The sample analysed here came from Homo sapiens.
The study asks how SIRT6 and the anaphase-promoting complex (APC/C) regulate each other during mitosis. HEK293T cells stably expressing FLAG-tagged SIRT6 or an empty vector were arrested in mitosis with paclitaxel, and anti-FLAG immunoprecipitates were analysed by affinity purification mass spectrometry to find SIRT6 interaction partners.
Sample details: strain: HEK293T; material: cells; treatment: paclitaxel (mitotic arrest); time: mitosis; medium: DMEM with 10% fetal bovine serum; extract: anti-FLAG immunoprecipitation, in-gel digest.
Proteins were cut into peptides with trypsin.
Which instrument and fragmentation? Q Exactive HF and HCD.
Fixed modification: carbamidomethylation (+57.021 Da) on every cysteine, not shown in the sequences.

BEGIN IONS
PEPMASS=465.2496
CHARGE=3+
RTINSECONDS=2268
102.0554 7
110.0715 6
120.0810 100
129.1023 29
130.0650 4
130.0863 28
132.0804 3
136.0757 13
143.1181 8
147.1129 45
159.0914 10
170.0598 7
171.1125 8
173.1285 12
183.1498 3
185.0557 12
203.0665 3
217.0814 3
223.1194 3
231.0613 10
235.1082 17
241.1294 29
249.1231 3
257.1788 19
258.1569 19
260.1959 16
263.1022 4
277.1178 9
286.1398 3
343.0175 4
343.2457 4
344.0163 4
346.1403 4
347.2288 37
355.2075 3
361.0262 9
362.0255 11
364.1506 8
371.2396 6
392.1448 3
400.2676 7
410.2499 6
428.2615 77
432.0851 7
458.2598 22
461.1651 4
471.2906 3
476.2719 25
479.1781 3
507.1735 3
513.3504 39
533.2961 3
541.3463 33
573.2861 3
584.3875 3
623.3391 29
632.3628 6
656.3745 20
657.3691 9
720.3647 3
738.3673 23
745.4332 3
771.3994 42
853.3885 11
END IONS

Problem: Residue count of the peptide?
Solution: The peptide has 12 residues.

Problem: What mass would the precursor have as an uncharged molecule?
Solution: 1392.727 Da. Working: subtract the proton mass 1.00728 from the m/z, then multiply by 3.

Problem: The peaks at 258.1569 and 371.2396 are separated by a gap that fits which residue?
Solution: Gap of 113.0827 observed, consistent with residue mass 113.0841 for leucine or isoleucine (L/I).

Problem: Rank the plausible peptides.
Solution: TRLGLDDFESLK
Probability correct: 99%

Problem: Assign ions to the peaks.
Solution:
m/z 102.0554: E immonium
m/z 120.0810: F immonium
m/z 129.1023: y1-18
m/z 130.0863: y1-17
m/z 143.1181: LG-28 internal
m/z 147.1129: y1
m/z 171.1125: LG internal
m/z 203.0665: DD-28 internal
m/z 217.0814: ES internal
m/z 231.0613: DD internal
m/z 235.1082: DF-28 internal
m/z 241.1294: b2-17
m/z 249.1231: FE-28 internal
m/z 258.1569: b2
m/z 260.1959: y2
m/z 263.1022: DF internal
m/z 277.1178: FE internal
m/z 286.1398: GLD internal
m/z 343.2457: a3
m/z 346.1403: FES-18 internal
m/z 347.2288: y3
m/z 364.1506: FES internal
m/z 371.2396: b3
m/z 392.1448: DFE internal
m/z 400.2676: a4
m/z 410.2499: b4-18
m/z 428.2615: b4
m/z 458.2598: y4-18
m/z 476.2719: y4
m/z 479.1781: DFES internal
m/z 507.1735: DDFE internal
m/z 513.3504: a5
m/z 541.3463: b5
m/z 623.3391: y5
m/z 656.3745: b6
m/z 738.3673: y6
m/z 771.3994: b7
m/z 853.3885: y7

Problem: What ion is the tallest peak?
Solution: m/z 120.0810 is due to F immonium, that is, the immonium ion of phenylalanine.

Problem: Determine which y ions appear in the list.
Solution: y1, y2, y3, y4, y5, y6 and y7.

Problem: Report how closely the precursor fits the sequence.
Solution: theoretical_mz=465.2489; error=+1.5 ppm.